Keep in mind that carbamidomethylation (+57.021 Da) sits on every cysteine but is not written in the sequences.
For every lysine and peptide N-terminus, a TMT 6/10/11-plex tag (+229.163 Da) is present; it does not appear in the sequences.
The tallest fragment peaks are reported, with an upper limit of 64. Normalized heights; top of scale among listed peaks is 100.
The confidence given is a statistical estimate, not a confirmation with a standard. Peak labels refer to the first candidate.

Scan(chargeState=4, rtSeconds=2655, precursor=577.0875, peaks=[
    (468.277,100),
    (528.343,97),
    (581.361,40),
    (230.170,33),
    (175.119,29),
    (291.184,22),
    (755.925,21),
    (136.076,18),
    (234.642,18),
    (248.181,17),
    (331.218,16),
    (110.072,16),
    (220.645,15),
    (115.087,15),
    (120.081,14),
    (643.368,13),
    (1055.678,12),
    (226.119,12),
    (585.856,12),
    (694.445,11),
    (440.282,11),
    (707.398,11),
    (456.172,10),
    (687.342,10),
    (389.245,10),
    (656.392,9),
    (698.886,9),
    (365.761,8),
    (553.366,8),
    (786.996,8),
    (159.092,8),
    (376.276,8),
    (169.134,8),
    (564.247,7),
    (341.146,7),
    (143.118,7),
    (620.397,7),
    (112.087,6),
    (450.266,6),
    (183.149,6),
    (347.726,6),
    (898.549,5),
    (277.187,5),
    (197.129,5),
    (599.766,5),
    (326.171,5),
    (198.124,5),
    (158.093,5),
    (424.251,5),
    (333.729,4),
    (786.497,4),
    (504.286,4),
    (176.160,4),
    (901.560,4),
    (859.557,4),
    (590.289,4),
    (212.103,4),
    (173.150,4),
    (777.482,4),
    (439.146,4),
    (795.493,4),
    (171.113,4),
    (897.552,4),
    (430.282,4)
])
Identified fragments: 175.119 = y1, 365.761 = y4++, 859.557 = y5, 430.282 = y5++, 1055.678 = y7, 528.343 = y7++, 585.856 = y8++, 643.368 = y9++, 707.398 = y10++, 755.925 = y11++, 504.286 = y11+++, 331.218 = b1, 468.277 = b2, 234.642 = b2++, 581.361 = b3, 291.184 = b3++, 694.445 = b4, 347.726 = b4++, 795.493 = b5, 158.093 = y1-NH3, 698.886 = y10-NH3++, 450.266 = b2-H2O, 777.482 = b5-H2O, 389.245 = b5-H2O++, 440.282 = a2, 553.366 = a3, 169.134 = int. PV-CO, 197.129 = int. PV, 198.124 = int. PQ-CO, 226.119 = int. PQ, 326.171 = int. PVE, 341.146 = int. PQD, 456.172 = int. PQDD, 110.072 = immonium H, 112.087 = immonium R-NH3, 230.170 = intact tag
Peptide candidates:
1. THLLTPQDDPVEVVKR, 99%
Mods: only the fixed ones; Formula: C97[13C]8H175N25[15N]2O30; Error: +0.1 ppm; Explained intensity: 74%; Backbone bonds with an ion: 12 of 15; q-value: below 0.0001; Neutral mass: 2304.321 Da

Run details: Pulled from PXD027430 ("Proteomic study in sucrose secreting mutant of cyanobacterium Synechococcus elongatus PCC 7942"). The biological material was derived from Synechococcus elongatus PCC 7942 = FACHB-805. Recorded for this sample: strain: PCC 7942. The enzyme used for digestion was trypsin. Spectra from Q Exactive HF.